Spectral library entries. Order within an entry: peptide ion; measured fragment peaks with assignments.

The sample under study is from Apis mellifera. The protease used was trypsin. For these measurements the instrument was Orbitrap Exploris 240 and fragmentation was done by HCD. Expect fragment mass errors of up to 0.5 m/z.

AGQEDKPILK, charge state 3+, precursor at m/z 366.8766
129.24   100 "b2 or b3++"
130.18   48
147.16   47 "y1"
260.25   33 "y2"
470.38   28 "y4"
183.26   25
211.24   25
186.19   24
169.15   21
226.25   17
175.16   15
110.12   15
136.18   15
324.29   14 "y8+++"
173.23   13
240.08   11 "b3-NH3"
471.32   11 "y4 isotope"
244.23   10
227.16   9
242.22   9 "y2-H2O or b5-H2O++"
288.31   9
120.21   9
152.15   9
373.27   9 "y3"
241.14   8
141.24   8
315.26   8 "b6++"
355.22   8
212.15   8
185.23   8
213.14   7
209.22   7
197.24   7
452.38   7 "y4-H2O"
258.23   6
339.25   6
243.26   6
195.19   5
619.38   5
337.24   5
598.48   5 "y5"
158.22   5
201.21   5
253.21   5
184.24   5
187.19   5
199.23   5
356.20   5
261.23   5
325.25   5
196.15   5
504.31   4
181.20   4
298.20   4
124.14   4
115.19   4
694.44   4
167.16   4
321.28   4
131.21   4
289.28   4
245.22   4
357.29   4
270.21   4
Confidence: 99%